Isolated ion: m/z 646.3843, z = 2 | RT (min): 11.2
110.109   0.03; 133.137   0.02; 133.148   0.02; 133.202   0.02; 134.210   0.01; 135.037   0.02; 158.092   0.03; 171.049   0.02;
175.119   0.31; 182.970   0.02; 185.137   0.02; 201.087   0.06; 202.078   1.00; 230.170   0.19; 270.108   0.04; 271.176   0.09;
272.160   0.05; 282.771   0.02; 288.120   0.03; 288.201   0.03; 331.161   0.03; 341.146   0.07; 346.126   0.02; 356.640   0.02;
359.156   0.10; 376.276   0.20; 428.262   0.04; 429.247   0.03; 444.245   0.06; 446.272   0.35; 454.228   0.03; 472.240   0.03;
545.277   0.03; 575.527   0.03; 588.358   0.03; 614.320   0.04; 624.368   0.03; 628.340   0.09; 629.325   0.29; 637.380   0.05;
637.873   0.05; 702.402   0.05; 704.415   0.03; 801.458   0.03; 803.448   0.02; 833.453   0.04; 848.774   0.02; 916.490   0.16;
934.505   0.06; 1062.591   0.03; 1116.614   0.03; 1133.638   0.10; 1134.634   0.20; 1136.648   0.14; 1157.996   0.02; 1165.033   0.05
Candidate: K[+229.1629]TENVDK[+229.1629]
Match probability: 0.80
Alternative assignments: [+229.1629]-KTENVDK[+229.1629] (0.05); something else (0.15)
Observed mass: 1290.754 Da
Fragment matches under the best match: 230.170 [intact tag]; 376.276 [y1]; 588.358 [b3]; 637.380 [p-H2O(2+)]; 637.873 [p-NH3(2+)]; 702.402 [b4]; 704.415 [y4]; 801.458 [b5]; 833.453 [y5]; 916.490 [b6]; 934.505 [y6]

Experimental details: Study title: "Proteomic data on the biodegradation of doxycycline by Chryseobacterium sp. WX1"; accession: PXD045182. Organism(s): Chryseobacterium sp. P567. Recorded for this sample: strain: WX1; material: cells; time: 24 h; medium: doxycycline degradation medium. Peptides were generated by digestion with trypsin. Instrument: Orbitrap Exploris 480; fragmentation: HCD.